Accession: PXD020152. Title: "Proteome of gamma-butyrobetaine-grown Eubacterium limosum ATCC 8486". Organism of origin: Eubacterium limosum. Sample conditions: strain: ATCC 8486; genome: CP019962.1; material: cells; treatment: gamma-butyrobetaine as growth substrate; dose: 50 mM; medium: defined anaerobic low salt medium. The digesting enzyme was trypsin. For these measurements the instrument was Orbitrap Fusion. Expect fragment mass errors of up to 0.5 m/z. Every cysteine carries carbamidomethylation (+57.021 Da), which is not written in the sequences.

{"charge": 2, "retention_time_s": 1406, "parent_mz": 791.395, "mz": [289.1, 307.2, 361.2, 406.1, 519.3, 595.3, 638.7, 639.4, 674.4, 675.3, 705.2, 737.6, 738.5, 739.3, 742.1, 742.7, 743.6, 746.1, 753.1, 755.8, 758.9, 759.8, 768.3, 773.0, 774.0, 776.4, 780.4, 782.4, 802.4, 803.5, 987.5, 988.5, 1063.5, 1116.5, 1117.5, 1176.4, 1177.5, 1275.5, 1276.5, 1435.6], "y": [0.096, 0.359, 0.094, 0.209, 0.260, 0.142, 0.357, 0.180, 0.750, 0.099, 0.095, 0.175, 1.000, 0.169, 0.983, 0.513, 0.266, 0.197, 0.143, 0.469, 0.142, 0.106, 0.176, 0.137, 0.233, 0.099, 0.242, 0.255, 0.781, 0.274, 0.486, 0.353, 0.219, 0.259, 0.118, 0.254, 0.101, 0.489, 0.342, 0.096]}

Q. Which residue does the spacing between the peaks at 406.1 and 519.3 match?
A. A gap of 113.2 fits leucine or isoleucine (L/I), residue mass 113.1.

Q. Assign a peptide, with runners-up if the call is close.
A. AYACEGKPSVLVCK
Est. probability: 99%
Close rivals: -

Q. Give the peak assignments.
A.
ion	m/z
y2	307.2
y3	406.1
y4	519.3
b5	595.3
y11++ or b12++	638.7
y12++	674.4
y6	705.2
y13++	755.8
b7	780.4
precursor-H2O++	782.4
y7	802.4
y7 isotope	803.5
y9	987.5
y9 isotope	988.5
b10	1063.5
y10	1116.5
y10 isotope	1117.5
b11	1176.4
b11 isotope	1177.5
b12	1275.5
b13	1435.6

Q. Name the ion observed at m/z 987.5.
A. Peak at m/z 987.5, assigned y9: the last 9 residues (GKPSVLVCK), charge 1+.